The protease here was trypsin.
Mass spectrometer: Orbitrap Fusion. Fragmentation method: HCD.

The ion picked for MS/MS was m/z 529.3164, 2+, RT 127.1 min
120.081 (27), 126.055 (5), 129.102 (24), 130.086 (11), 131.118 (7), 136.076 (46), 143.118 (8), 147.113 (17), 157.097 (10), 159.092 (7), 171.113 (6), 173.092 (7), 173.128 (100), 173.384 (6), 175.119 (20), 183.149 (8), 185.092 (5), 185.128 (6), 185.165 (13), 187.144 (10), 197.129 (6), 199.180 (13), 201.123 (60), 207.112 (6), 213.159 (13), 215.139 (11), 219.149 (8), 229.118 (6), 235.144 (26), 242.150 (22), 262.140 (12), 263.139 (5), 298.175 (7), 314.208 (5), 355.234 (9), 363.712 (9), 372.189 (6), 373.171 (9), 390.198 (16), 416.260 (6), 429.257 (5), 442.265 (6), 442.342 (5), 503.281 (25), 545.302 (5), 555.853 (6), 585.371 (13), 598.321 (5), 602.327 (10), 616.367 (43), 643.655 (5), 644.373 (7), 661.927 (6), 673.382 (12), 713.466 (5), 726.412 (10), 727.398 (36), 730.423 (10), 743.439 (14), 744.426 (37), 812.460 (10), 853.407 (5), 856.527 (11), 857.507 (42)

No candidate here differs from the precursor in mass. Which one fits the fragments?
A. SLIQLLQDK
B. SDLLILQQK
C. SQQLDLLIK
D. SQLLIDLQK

A (SLIQLLQDK).

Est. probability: 99%
Fragment assignments: y1 = 147.113, y2 = 262.140, y3 = 390.198, y4 = 503.281, y5 = 616.367, y6 = 744.426, y7 = 857.507, y7 2+ = 429.257, b2 = 201.123, b3 = 314.208, b4 = 442.265, y1-H2O = 129.102, y1-NH3 = 130.086, y3-H2O = 372.189, y3-NH3 = 373.171, y6-H2O = 726.412, y6-NH3 = 727.398, y6-H2O 2+ = 363.712, a2 = 173.128, int(IQ) = 242.150, int(LIQ) = 355.234